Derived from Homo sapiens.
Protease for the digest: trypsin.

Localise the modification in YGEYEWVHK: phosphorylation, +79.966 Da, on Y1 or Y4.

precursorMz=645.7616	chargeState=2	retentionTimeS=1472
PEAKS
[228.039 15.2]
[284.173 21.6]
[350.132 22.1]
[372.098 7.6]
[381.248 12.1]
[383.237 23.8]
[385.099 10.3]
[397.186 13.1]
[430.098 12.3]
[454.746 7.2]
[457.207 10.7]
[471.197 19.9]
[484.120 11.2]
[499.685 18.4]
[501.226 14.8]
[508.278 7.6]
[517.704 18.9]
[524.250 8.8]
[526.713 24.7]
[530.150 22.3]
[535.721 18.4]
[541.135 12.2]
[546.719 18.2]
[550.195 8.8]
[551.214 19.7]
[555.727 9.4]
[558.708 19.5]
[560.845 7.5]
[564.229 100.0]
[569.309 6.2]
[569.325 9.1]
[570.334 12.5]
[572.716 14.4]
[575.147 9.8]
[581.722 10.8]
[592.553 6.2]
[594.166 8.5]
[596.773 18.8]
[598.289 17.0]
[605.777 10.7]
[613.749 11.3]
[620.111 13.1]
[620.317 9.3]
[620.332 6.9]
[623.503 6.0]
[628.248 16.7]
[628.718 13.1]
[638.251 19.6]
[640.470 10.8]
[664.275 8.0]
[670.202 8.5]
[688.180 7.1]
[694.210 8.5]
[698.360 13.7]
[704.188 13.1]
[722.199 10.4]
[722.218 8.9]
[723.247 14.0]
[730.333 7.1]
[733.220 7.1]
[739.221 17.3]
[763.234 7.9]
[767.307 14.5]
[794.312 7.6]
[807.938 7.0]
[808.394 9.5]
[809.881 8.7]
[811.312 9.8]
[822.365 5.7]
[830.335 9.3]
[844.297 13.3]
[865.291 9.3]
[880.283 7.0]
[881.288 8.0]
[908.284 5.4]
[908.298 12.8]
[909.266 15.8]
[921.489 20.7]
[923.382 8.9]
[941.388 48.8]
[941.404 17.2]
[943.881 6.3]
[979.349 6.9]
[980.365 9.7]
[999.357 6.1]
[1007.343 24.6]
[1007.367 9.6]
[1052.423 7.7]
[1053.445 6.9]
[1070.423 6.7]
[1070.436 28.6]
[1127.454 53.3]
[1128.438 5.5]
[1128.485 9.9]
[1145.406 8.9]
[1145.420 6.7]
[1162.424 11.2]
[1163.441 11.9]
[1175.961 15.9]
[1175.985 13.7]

The peptide is YGEY[+79.9663]EWVHK; the site is Y4. Judged by y8²⁺ at 564.229, y6 at 941.388 and y8 at 1127.454, the fit is to Y4 and not to Y1.

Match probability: 99%
Fragment annotation: 284.173 is y2; 350.132 is b3; 383.237 is y3; 430.098 is int(GEY[+79.9663]); 471.197 is y6²⁺; 526.713 is y7-H2O²⁺; 535.721 is y7²⁺; 555.727 is y8-NH3²⁺; 564.229 is y8²⁺; 569.325 is y4; 572.716 is b8²⁺; 575.147 is b4-H2O; 596.773 is parent-H3PO4²⁺; 694.210 is a5; 698.360 is y5; 704.188 is b5-H2O; 722.199 is b5; 880.283 is a6; 908.284 is b6; 923.382 is y6-H2O; 941.388 is y6; 1007.343 is b7; 1052.423 is y7-H2O; 1070.436 is y7; 1127.454 is y8